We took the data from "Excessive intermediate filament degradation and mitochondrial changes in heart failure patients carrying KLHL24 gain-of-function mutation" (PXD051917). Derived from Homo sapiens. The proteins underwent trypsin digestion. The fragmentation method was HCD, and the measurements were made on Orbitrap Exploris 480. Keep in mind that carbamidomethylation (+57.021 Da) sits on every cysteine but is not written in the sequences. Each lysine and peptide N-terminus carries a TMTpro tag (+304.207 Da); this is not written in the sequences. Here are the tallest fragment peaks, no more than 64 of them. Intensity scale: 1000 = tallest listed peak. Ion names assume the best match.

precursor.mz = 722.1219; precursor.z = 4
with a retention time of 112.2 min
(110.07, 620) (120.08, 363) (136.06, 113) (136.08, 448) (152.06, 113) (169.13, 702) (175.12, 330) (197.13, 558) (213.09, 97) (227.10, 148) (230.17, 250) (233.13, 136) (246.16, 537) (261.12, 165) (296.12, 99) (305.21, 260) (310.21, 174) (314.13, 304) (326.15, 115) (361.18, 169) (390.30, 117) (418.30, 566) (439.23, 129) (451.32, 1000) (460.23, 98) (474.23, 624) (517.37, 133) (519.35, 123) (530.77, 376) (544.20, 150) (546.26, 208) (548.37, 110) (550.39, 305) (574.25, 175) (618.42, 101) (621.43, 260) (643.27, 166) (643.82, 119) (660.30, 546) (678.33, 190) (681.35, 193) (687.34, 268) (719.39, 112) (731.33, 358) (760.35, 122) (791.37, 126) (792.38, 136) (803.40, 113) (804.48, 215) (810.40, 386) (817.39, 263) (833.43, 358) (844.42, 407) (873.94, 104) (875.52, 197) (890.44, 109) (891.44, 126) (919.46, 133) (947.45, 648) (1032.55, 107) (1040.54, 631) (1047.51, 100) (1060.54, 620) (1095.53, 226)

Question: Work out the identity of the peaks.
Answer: 175.12 (y1); 246.16 (y2); 361.18 (y3); 660.30 (y6); 731.33 (y7); 844.42 (y8); 1040.54 (y10); 681.35 (b3); 810.40 (b4); 947.45 (b5); 474.23 (b5^2); 1060.54 (b6); 530.77 (b6^2); 643.82 (b8^2); 687.34 (b9^2); 817.39 (b11^2); 873.94 (b12^2); 643.27 (y6-NH3); 678.33 (b9-H2O^2); 919.46 (a5); 1032.55 (a6); 169.13 (VP-CO internal); 197.13 (VP internal); 227.10 (PE internal); 233.13 (PY-CO internal); 261.12 (PY internal); 296.12 (PES-H2O internal); 310.21 (LVP internal); 314.13 (PES internal); 574.25 (PESPY internal); 110.07 (imm H); 120.08 (imm F); 136.08 (imm Y); 305.21 (whole tag)

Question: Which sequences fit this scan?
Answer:
1. FNDEHIPESPYLVPVIAPSDDAR	near certain, 99%

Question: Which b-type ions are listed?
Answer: b3, b4, b5, b6, b8, b9, b11 and b12.

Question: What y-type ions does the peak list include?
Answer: y1, y2, y3, y6, y7, y8 and y10.

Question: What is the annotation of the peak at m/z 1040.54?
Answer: m/z 1040.54 is due to y10, that is, the last 10 residues (PVIAPSDDAR), charge 1+.

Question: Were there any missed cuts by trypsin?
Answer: Zero missed sites.